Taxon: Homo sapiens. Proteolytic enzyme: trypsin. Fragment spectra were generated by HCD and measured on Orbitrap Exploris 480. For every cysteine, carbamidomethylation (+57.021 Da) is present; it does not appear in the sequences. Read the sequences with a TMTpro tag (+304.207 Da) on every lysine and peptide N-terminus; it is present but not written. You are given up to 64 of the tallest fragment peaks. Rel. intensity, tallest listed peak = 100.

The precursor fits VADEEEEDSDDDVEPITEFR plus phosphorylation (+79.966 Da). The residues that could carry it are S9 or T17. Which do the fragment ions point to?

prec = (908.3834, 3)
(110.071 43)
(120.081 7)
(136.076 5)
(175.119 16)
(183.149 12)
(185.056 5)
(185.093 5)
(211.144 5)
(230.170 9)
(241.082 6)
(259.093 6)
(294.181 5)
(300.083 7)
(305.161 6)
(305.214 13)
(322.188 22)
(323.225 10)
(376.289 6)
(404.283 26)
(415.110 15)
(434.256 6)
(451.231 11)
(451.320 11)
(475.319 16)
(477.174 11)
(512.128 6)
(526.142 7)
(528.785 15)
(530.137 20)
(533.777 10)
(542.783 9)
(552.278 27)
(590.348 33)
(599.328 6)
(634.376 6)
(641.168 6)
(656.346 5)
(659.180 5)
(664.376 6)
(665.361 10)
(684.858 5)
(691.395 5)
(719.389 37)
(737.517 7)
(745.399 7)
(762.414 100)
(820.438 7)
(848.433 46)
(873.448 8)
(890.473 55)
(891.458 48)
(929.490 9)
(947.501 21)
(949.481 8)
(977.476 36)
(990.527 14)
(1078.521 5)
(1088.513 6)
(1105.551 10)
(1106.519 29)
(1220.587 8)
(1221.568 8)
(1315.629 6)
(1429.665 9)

The site turns out to be S9: VADEEEEDS[Phospho]DDDVEPITEFR. Localization to S9 is in line with y4 at 552.278, y6 at 762.414 and y7 at 891.458; localization to T17 is not.

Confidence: 0.99
What each peak is: y1 at 175.119, y2 at 322.188, y3 at 451.231, y4 at 552.278, y5 at 665.361, y6 at 762.414, y7 at 891.458, y8 at 990.527, y9 at 1105.551, y10 at 1220.587, b1 at 404.283, b2 at 475.319, b3 at 590.348, b4 at 719.389, b5 at 848.433, b6 at 977.476, b7 at 1106.519, y2-NH3 at 305.161, y7-H2O at 873.448, b7-H2O at 1088.513, a1 at 376.289, a4 at 691.395, a5 at 820.438, a6 at 949.481, a7 at 1078.521, internal PI-CO at 183.149, internal PI at 211.144, internal EE-H2O at 241.082, internal EE at 259.093, imm. F at 120.081, intact tag at 305.214